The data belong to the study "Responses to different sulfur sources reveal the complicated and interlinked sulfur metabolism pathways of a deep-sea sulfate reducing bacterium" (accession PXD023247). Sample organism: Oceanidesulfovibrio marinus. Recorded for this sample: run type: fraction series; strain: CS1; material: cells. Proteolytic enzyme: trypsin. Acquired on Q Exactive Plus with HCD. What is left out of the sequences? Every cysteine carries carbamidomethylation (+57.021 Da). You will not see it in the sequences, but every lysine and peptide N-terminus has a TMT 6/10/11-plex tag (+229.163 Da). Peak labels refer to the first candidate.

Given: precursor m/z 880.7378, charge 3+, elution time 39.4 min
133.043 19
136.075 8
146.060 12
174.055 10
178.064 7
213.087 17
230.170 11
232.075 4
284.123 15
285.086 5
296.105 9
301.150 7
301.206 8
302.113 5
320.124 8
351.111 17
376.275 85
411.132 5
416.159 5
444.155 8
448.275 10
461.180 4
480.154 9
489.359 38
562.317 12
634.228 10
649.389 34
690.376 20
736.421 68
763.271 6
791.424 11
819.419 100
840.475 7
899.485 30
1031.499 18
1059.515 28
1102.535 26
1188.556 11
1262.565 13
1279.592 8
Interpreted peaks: y1 +K = 376.275, y2 +I = 489.359, y3 +C = 649.389, y4 +S = 736.421, y5 +Y = 899.485, y6 +C = 1059.515, y7 +E = 1188.556, b1 +A = 301.206, b2 +F = 448.275, b3 +N = 562.317, b4 +Q = 690.376, b5 +E = 819.419, b7 +PD = 1031.499, b8 +A = 1102.535, b9 +C = 1262.565, a5 = 791.424, internal PD = 213.087, internal AC = 232.075, internal PDA = 284.123, internal W(kyn)E-H2O = 302.113, internal W(kyn)E = 320.124, internal CW(kyn) = 351.111, internal CYS = 411.132, internal PDAC = 444.155, internal CW(kyn)E = 480.154, internal PDACW(kyn) = 634.228, internal PDACW(kyn)E = 763.271, imm C(cam) = 133.043, imm Y = 136.075, tag ion = 230.170
Call: AFNQEPDACW(kyn)ECYSCIK - 90%
Modified residues: oxidation to kynurenine on W10 | Molecular formula: C108[13C]8H172N26[15N]2O36S3 | Calculated monoisotopic mass: 2639.1860 Da | Precursor mass error: +2.1 ppm | Explained intensity: 90% | Neutral mass: 2639.192 Da | Residues whose order the peaks leave open: P6-D7